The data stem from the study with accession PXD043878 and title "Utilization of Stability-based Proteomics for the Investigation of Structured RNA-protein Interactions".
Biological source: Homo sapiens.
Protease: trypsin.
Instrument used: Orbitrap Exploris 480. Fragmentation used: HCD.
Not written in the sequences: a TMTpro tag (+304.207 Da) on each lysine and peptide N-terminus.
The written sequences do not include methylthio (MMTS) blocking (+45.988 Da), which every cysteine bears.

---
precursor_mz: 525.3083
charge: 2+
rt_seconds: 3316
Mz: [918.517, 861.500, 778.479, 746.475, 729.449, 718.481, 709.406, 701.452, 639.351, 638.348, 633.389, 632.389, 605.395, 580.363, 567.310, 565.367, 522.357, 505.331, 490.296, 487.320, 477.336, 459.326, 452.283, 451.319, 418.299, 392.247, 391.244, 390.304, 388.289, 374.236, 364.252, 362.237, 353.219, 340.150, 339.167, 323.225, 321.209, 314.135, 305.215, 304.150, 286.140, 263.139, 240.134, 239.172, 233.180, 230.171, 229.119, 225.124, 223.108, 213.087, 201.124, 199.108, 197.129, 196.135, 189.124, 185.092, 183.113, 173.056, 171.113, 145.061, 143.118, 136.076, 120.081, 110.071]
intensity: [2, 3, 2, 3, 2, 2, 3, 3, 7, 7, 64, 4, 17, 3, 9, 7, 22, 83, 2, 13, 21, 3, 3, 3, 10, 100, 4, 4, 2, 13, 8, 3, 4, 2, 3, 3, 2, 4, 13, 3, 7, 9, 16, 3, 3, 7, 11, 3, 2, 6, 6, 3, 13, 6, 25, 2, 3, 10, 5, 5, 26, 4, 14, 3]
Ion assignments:
mz,ion
145.061,DG-CO internal
171.113,y2-H2O+
173.056,DG internal
189.124,y2+
201.124,LD-CO internal
229.119,LD internal
286.140,y3-H2O+
304.150,y3+
305.215,whole tag
364.252,a1+
392.247,b1+
477.336,a2+
487.320,b2-H2O+
505.331,b2+
605.395,a3+
633.389,b3+
718.481,a4+
729.449,b4-NH3+
746.475,b4+
861.500,b5+
918.517,b6+
Peptide call: SIQLDGL (almost certain, 98%)
PTMs: only the fixed ones | Chemical formula: C40[13C]7H81N9[15N]2O15 | Intensity explained: 61% | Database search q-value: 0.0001 | Protein: Elongation factor 1-delta (EEF1D, P29692) | Residues: 220-226 | Organism: Homo sapiens | Measured neutral mass: 1048.602 Da | Stretches of unproven order: none